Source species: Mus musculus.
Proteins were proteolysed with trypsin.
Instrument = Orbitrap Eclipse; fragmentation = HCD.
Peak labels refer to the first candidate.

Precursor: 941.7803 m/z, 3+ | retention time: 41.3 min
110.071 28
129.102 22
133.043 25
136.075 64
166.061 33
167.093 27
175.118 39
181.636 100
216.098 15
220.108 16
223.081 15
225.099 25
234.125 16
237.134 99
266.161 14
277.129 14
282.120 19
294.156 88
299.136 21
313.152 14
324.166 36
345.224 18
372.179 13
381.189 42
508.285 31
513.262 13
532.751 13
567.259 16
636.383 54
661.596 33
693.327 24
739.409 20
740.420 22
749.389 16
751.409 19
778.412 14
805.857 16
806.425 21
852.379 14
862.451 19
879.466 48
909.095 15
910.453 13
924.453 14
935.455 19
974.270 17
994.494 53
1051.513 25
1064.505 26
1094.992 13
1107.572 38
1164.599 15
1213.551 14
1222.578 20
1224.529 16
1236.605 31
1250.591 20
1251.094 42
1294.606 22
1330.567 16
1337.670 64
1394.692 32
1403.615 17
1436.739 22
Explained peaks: 110.071 (immonium H); 133.043 (immonium C(cam)); 136.075 (immonium Y); 175.118 (y1); 216.098 (internal-SGA); 266.161 (a2); 282.120 (internal-H(cam)S); 294.156 (b2); 313.152 (internal-PSGA); 345.224 (y3); 372.179 (internal-LEE); 381.189 (b3); 508.285 (y4); 532.751 (b10^2); 636.383 (y5); 693.327 (b7); 751.409 (y6); 806.425 (b8); 862.451 (y7-NH3); 879.466 (y7); 935.455 (b9); 994.494 (y8); 1064.505 (b10); 1107.572 (y9); 1213.551 (y21-NH3^2); 1224.529 (b11); 1236.605 (y10); 1337.670 (y11); 1436.739 (y12)
Hits:
1) VH(cam)SPSGALEEC(cam)YVTEIDQDKYAVR, 40%
2) VHSPSGALE(cam)EC(cam)YVTEIDQDKYAVR, 15%
3) (cam)-VHSPSGALEEC(cam)YVTEIDQDKYAVR, 10%
4) something else, 35%
Too few site-determining ions to place the modification firmly.
Measured neutral mass: 2822.319 Da